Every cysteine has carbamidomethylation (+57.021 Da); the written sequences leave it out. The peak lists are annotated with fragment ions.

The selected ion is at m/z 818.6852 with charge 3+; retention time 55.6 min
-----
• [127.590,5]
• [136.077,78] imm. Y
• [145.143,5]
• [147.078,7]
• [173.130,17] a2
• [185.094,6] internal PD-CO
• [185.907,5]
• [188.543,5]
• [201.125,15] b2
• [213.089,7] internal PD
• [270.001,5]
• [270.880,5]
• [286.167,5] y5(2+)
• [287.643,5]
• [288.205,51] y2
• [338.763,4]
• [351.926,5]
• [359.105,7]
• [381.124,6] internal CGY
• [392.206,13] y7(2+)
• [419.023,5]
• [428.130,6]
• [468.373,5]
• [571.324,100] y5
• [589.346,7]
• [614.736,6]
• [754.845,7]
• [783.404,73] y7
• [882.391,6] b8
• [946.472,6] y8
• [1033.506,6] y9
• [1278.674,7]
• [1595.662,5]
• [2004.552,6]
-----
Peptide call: SLLGYMCGYCDTSYPDPADLR
ID confidence: probable, 90%
Not ruled out: none found
PTMs: only the fixed ones
Elemental formula: C105H156N26O36S3
Calculated mass: 2453.0338 Da
Precursor mass error: +0.0 ppm
Protein's organism: Trichoplusia ni
Measured neutral mass: 2453.034 Da
Order not fixed by the main ion series: S1-L2, L3-G8, Y9-T12, P15-D16, P17-D19, L20-R21

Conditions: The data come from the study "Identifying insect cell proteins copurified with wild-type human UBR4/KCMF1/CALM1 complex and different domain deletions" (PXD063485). Taxonomy: Trichoplusia ni. Digested with trypsin. Recorded with HCD fragmentation (instrument: Orbitrap Exploris 480).